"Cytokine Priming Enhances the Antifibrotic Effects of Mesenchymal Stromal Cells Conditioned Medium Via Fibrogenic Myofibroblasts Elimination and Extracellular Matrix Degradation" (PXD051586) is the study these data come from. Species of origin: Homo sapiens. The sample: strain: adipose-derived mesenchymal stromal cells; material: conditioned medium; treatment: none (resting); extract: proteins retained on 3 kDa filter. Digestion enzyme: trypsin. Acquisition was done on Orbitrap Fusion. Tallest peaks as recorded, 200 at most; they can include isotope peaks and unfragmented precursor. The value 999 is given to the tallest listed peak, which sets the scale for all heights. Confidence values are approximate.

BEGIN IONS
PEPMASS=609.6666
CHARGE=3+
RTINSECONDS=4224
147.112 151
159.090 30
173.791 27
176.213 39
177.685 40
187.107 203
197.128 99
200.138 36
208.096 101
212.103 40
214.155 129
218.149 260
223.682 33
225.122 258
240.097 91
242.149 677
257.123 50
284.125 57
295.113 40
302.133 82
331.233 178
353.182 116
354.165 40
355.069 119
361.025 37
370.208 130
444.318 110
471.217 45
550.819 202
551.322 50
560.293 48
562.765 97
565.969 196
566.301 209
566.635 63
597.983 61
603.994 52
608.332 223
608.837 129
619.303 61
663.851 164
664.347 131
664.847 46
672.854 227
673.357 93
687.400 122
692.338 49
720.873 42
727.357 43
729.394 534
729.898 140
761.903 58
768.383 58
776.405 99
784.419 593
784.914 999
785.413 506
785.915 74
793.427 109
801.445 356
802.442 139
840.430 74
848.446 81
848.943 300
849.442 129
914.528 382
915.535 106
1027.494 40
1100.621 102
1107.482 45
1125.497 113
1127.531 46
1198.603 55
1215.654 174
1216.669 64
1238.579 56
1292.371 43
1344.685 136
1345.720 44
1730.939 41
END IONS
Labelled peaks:
m/z 147.112: y1
m/z 218.149: y2
m/z 331.233: y3
m/z 444.318: y4
m/z 687.400: y6
m/z 801.445: y7
m/z 914.528: y8
m/z 1100.621: y9
m/z 550.819: y9^2+
m/z 1215.654: y10
m/z 1344.685: y11
m/z 672.854: y11^2+
m/z 729.394: y12^2+
m/z 793.427: y13^2+
m/z 242.149: b2
m/z 370.208: b3
m/z 727.357: b6
m/z 692.338: b11^2+
m/z 200.138: y2-H2O
m/z 784.419: y7-NH3
m/z 663.851: y11-H2O^2+
m/z 720.873: y12-NH3^2+
m/z 784.914: y13-NH3^2+
m/z 848.446: y14-H2O^2+
m/z 848.943: y14-NH3^2+
m/z 225.122: b2-NH3
m/z 353.182: b3-NH3
m/z 619.303: b10-NH3^2+
m/z 214.155: a2
m/z 603.994: parent-NH3^3+
m/z 257.123: internal QQ
m/z 302.133: internal DK(cm)
m/z 471.217: internal LNNE
m/z 551.322: y9^2+ iso1
m/z 664.347: y11-H2O^2+ iso1
m/z 664.847: y11-H2O^2+ iso2
m/z 673.357: y11^2+ iso1
m/z 729.898: y12^2+ iso1
m/z 785.413: y13-NH3^2+ iso1
m/z 785.915: y13-NH3^2+ iso2
m/z 802.442: y7 iso1
m/z 849.442: y14-NH3^2+ iso1
m/z 915.535: y8 iso1
ID: LQQLEDK(cm)LNNELLAK - 75%